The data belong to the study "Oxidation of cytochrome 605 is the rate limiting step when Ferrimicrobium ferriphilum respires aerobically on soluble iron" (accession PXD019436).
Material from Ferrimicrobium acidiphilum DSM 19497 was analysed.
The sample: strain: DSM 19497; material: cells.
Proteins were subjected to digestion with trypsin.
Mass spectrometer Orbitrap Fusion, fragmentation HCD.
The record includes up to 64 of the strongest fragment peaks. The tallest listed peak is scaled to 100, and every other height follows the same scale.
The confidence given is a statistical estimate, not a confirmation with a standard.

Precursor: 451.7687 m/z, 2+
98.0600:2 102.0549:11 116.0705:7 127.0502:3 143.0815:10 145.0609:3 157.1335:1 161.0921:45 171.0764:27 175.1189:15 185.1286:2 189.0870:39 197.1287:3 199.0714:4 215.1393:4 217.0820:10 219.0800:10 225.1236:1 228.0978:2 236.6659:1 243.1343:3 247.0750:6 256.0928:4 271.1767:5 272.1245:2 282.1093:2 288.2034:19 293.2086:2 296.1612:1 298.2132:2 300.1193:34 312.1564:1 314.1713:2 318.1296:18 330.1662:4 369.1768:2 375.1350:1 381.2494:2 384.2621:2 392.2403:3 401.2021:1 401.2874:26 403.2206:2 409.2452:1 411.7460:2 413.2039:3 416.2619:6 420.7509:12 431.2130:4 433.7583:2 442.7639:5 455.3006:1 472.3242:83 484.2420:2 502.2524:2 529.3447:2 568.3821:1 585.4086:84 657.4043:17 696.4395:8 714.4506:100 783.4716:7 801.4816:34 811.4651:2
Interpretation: TSELAILR
Confidence: very high, 99%
Modified residues: none
From protein: PBP domain-containing protein (FEAC_05050, A0A0D8FYS0)
Position in protein: 291-298
Species: Ferrimicrobium acidiphilum
Precursor neutral mass: 901.523 Da
Stretches of unproven order: none
Fragment annotation:
immonium E 102.05
int. LA-CO 157.13
a2 161.09
b2-H2O 171.08
y1 175.12
int. LA 185.13
b2 189.09
int. SE-H2O 199.07
int. EL-CO 215.14
int. SE 217.08
int. EL-H2O 225.12
y4^2 236.67
int. EL 243.13
y2-NH3 271.18
y2 288.20
y5^2 293.21
int. ELA-H2O 296.16
int. LAI 298.21
b3-H2O 300.12
int. SEL-H2O 312.16
int. ELA 314.17
b3 318.13
int. SEL 330.17
y3-NH3 384.26
y7-H2O^2 392.24
int. SELA 401.20
y3 401.29
a4 403.22
b4-H2O 413.20
b4 431.21
p-H2O^2 442.76
y4-NH3 455.30
y4 472.32
b5-H2O 484.24
b5 502.25
y5-NH3 568.38
y5 585.41
y6-H2O 696.44
y6 714.45
y7-H2O 783.47
y7 801.48